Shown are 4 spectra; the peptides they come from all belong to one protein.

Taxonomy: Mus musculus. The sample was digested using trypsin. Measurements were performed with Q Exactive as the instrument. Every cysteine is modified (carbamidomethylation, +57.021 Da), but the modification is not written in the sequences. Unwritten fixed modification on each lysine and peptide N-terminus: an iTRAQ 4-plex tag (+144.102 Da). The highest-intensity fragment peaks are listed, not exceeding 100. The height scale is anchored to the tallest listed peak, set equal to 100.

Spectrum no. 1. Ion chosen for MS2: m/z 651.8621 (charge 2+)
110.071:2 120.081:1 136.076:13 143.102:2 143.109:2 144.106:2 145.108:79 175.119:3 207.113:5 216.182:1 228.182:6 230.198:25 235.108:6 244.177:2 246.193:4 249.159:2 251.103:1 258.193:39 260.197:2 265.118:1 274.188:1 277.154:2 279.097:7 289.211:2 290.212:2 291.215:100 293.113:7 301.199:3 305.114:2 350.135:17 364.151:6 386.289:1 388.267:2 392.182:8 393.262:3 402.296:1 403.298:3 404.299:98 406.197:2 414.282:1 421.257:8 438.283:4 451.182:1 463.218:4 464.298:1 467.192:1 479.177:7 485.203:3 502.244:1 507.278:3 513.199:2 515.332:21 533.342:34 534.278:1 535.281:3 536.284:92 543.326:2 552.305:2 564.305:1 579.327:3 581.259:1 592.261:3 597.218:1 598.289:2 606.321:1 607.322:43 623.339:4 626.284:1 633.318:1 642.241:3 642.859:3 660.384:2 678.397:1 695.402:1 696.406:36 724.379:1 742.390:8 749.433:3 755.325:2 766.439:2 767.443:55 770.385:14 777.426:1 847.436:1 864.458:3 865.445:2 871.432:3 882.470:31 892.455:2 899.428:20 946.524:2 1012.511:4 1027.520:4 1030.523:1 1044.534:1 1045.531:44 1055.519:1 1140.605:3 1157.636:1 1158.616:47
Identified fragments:
136.076	imm(Y)
145.108	tag ion
207.113	int(AY-CO)
230.198	a1
235.108	int(AY)
251.103	int(YD-CO)
258.193	b1
265.118	int(YE-CO)
274.188	y1-NH3
279.097	int(YD)
291.215	y1
293.113	int(YE)
350.135	int(YDA)
364.151	int(AYE)
386.289	y2-H2O
393.262	a2
404.299	y2
406.197	int(YEL)
421.257	b2
479.177	int(DAYE)
513.199	int(YDAY)
515.332	y3-H2O
533.342	y3
536.284	b3
579.327	a4
607.322	b4
642.859	p-H2O(2+)
678.397	y4-H2O
696.406	y4
742.390	a5
749.433	y5-H2O
767.443	y5
770.385	b5
864.458	y6-H2O
865.445	y6-NH3
871.432	a6
882.470	y6
899.428	b6
1012.511	b7
1027.520	y7-H2O
1045.531	y7
Top hit: LYDAYELK [very strong]

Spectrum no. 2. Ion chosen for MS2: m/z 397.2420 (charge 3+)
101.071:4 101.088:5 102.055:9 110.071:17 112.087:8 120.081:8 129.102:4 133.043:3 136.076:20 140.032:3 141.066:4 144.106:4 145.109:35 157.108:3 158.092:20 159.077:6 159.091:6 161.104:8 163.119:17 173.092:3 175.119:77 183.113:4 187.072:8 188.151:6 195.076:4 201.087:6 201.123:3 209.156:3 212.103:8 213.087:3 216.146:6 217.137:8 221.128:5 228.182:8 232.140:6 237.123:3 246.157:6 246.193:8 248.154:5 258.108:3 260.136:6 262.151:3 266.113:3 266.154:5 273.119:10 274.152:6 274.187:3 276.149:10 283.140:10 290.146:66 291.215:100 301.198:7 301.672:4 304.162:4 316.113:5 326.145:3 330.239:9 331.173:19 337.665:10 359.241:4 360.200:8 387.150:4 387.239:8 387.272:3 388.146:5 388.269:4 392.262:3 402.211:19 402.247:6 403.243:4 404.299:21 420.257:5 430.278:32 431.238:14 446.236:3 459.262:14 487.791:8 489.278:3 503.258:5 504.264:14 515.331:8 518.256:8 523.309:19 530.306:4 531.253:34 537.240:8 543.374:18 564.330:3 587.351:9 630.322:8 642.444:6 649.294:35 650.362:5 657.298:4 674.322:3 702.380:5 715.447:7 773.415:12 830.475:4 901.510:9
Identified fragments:
102.055	imm(E)
112.087	imm(R-NH3)
145.109	tag ion
188.151	a1
216.146	b1
274.187	y1-NH3
291.215	y1
316.113	int(DAE)
330.239	y4(2+)
331.173	b2
402.211	b3
430.278	y6(2+)
487.791	y7(2+)
503.258	a4
531.253	b4
543.374	y3-NH3
630.322	b5
642.444	y4-NH3
Top hit: ADAEVLRK [strong] / ADAEVRLK [very weak]

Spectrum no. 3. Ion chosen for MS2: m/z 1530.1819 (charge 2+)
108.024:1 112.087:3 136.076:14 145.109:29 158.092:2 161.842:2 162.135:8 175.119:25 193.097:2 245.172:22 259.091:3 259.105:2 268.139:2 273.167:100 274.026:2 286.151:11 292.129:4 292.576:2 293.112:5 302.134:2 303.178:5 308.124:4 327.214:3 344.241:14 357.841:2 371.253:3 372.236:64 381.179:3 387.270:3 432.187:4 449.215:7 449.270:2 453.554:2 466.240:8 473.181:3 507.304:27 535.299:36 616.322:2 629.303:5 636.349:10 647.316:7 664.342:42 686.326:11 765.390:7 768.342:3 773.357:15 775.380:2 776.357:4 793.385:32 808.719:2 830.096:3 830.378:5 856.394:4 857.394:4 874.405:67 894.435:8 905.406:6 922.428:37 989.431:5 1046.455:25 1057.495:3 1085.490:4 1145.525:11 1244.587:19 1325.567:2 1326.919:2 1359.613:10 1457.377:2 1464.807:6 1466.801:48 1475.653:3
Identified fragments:
112.087	imm(R-NH3)
136.076	imm(Y)
145.109	tag ion
158.092	y1-NH3
175.119	y1
245.172	a1
259.091	int(EE)
259.105	int(GSN)
273.167	b1
286.151	y2-NH3
292.129	int(YQ)
293.112	int(YE)
303.178	y2
308.124	int(YGS)
344.241	a2
372.236	b2
449.215	y3-NH3
466.240	y3
507.304	a3
535.299	b3
629.303	y4
636.349	a4
647.316	b4-NH3
664.342	b4
686.326	y5
765.390	a5
773.357	y6
775.380	b5-H2O
776.357	b5-NH3
793.385	b5
856.394	y7-H2O
874.405	y7
894.435	a6
905.406	b6-NH3
922.428	b6
989.431	y8
1046.455	y9
1057.495	a7
1085.490	b7
1145.525	y10
1244.587	y11
1325.567	b10-H2O
1359.613	y12
Top hit: QVYEEEYGSNLEDDVVGDTSGYYQR [very strong]

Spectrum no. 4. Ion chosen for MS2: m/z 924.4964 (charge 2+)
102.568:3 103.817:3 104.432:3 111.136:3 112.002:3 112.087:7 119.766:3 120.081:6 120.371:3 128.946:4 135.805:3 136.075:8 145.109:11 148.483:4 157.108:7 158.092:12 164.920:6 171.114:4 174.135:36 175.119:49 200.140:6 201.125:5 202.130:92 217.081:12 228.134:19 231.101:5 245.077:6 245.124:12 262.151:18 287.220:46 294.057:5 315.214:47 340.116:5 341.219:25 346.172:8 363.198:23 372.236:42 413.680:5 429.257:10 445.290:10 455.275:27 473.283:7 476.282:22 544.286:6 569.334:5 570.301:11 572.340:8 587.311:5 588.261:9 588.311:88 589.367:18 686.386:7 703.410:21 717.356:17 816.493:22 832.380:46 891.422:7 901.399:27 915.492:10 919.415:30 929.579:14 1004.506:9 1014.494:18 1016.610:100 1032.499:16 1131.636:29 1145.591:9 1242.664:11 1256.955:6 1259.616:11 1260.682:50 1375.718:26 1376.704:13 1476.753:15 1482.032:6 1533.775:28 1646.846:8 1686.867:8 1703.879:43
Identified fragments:
112.087	imm(R-NH3)
145.109	tag ion
157.108	y1-H2O
158.092	y1-NH3
171.114	int(LG)
174.135	a1
175.119	y1
200.140	int(LN-CO)
201.125	int(SI)
202.130	b1
217.081	int(TD)
228.134	int(LN)
245.077	int(DE)
245.124	y2-NH3
262.151	y2
287.220	a2
315.214	b2
341.219	int(ILN)
346.172	y3-NH3
363.198	y3
372.236	b3
445.290	a4
455.275	b4-H2O
473.283	b4
476.282	y4
570.301	b5-H2O
572.340	y5-NH3
588.311	b5
589.367	y5
686.386	y6-NH3
703.410	y6
717.356	b6
816.493	y7
832.380	b7
891.422	a8
901.399	b8-H2O
915.492	p-H2O(2+)
919.415	b8
929.579	y8
1004.506	a9
1014.494	b9-H2O
1016.610	y9
1032.499	b9
1131.636	y10
1145.591	b10
1242.664	y11-H2O
1259.616	b11
1260.682	y11
1375.718	y12
1476.753	y13
1533.775	y14
1646.846	y15
Top hit: GLGTDEDSILNLLTSR [very strong]

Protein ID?
Annexin A5 (Anxa5, P48036).

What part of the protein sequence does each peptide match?
ADAEVLRK (17-24), GLGTDEDSILNLLTSR (28-43), LYDAYELK (88-95), QVYEEEYGSNLEDDVVGDTSGYYQR (125-149).

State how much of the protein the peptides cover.
57 of 319 amino acid residues (18%).